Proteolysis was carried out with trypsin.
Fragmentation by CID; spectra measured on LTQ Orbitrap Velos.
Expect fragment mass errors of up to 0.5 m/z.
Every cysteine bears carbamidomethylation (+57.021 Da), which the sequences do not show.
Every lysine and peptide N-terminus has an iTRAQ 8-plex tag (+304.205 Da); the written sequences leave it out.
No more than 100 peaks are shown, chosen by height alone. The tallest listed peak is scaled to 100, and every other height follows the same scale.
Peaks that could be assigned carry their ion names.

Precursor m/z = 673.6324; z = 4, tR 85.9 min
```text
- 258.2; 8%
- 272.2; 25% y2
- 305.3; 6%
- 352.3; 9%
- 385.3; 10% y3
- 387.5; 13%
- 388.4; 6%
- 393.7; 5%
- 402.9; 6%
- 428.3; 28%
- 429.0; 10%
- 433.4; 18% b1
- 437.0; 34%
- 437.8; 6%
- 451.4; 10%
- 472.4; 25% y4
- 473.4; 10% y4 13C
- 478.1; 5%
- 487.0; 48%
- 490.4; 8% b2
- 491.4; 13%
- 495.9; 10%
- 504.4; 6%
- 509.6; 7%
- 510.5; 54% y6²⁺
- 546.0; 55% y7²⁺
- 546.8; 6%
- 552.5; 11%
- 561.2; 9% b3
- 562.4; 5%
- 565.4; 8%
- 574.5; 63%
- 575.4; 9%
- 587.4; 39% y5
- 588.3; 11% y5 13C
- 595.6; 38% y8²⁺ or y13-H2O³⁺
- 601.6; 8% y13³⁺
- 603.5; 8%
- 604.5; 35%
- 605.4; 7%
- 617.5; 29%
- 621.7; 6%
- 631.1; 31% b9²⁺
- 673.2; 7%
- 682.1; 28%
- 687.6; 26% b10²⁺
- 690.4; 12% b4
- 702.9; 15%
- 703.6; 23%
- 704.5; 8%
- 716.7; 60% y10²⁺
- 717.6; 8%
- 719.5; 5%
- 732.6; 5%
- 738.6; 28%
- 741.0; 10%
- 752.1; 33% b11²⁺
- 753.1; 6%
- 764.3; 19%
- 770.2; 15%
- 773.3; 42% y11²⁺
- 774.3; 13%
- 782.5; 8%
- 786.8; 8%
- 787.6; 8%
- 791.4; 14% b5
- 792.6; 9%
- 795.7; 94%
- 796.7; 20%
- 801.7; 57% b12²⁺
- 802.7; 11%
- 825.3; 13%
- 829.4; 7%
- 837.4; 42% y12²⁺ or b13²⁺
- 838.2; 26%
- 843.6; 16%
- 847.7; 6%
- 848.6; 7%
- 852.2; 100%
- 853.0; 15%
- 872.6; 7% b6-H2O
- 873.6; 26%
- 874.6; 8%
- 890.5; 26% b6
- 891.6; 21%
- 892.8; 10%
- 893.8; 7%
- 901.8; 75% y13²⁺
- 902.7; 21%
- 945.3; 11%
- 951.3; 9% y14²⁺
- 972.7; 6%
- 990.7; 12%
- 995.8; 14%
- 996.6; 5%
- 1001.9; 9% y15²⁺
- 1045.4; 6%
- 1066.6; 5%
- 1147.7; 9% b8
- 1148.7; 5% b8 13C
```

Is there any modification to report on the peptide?
The answer is no.

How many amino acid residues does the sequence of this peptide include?
The peptide has 19 residues.

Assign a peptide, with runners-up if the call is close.
QGAETVQELLEVAKDSIPR (prob. 99%)

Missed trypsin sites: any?
1 left uncut: after K14.

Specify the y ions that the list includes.
y2, y3, y4, y5, y6, y7, y10, y11, y13, y14 and y15.

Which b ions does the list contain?
b1, b2, b3, b4, b5, b6, b8, b9, b10, b11 and b12.